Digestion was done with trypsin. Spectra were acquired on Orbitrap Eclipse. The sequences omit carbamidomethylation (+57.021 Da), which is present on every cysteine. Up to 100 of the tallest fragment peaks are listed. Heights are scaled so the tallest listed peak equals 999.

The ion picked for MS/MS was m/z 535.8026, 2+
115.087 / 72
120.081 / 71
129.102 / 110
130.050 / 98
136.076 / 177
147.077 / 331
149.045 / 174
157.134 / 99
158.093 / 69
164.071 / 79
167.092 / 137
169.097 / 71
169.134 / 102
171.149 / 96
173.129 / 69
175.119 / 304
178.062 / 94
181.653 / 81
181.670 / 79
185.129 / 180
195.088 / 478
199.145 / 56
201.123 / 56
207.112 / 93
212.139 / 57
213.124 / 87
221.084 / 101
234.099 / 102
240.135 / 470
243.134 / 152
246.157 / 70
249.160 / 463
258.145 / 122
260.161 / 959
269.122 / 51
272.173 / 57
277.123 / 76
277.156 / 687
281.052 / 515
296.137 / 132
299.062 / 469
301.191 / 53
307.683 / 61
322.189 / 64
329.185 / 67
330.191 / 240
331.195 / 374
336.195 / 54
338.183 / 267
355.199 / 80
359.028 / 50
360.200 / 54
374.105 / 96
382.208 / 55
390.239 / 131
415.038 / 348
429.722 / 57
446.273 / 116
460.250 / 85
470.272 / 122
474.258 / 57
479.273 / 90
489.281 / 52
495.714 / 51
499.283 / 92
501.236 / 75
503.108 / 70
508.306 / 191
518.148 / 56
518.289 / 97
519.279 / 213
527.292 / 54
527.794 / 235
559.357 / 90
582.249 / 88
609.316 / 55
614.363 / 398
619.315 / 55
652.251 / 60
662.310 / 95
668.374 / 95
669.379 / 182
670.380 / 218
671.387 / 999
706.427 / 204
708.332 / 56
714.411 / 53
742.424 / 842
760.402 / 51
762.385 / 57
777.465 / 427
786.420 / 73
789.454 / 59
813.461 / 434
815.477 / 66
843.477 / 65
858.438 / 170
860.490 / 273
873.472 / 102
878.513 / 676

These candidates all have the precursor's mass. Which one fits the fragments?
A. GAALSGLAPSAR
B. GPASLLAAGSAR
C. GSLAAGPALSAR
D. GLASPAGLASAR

C, i.e. GSLAAGPALSAR. Matching the b and y ions to the spectrum gives 6 for A, 2 for B, 11 for C and 4 for D.

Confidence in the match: secure, 99%
Annotated peaks: 671.387 (y(7)), 742.424 (y(8)), 240.135 (b(3)-H2O), 813.461 (y(9)), 614.363 (y(6)), 175.119 (y(1)), 258.145 (b(3)), 446.273 (y(4)), 246.157 (y(2)), 158.093 (y(1)-NH3), 329.185 (b(4)), 307.683 (y(6) 2+), 382.208 (b(5)-H2O), 336.195 (y(7) 2+), 527.292 (prec-NH3 2+)
Probably co-isolated: GHTAFLVATR (2+, m/z 536.80): 195.088 (b(2)), 296.137 (b(3)), 559.357 (y(5)), 706.427 (y(6)), 777.465 (y(7)), 878.513 (y(8))